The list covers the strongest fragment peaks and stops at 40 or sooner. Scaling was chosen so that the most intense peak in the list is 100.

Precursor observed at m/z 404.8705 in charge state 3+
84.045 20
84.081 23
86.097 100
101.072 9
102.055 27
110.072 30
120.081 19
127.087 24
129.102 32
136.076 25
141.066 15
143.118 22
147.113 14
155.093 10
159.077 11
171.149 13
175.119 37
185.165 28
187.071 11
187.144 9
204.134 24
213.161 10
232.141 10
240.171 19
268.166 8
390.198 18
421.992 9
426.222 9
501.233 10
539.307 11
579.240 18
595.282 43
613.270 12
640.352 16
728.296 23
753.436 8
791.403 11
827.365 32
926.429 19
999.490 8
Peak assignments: 86.097 = immonium L/I, 175.119 = y1+, 110.072 = immonium H, 102.055 = immonium E, 84.045 = immonium E-H2O, 640.352 = y5+, 159.077 = a2+, 187.071 = b2+, 539.307 = y4+, 232.141 = y2+, 426.222 = y3+, 753.436 = y6+
Call: ADGSELTLH[Carbamidomethyl]GR
Posterior probability: 0.90
Modified residues: carbamidomethylation on H9 | Theoretical neutral mass: 1211.5895 Da | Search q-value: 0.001 | From protein: Malate synthase G (glcB, Q9I636) | Precursor neutral mass: 1211.590 Da | Order not fixed by the main ion series: A1-D2, G3-E5

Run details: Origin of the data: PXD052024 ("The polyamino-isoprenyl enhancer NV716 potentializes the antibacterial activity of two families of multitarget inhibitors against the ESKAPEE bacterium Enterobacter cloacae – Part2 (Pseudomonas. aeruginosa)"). The sample was prepared from Pseudomonas aeruginosa BWHPSA046. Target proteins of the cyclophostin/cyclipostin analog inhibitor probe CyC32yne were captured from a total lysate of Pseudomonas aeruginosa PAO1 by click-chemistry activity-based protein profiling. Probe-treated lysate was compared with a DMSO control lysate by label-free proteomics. Sample conditions: strain: PAO1; material: total cell lysate; extract: streptavidin enrichment of desthiobiotin-clicked proteins. For digestion, trypsin was used. The data come from Q Exactive Plus. Fragment peaks have been charge-reduced to 1+ wherever their charge could be determined.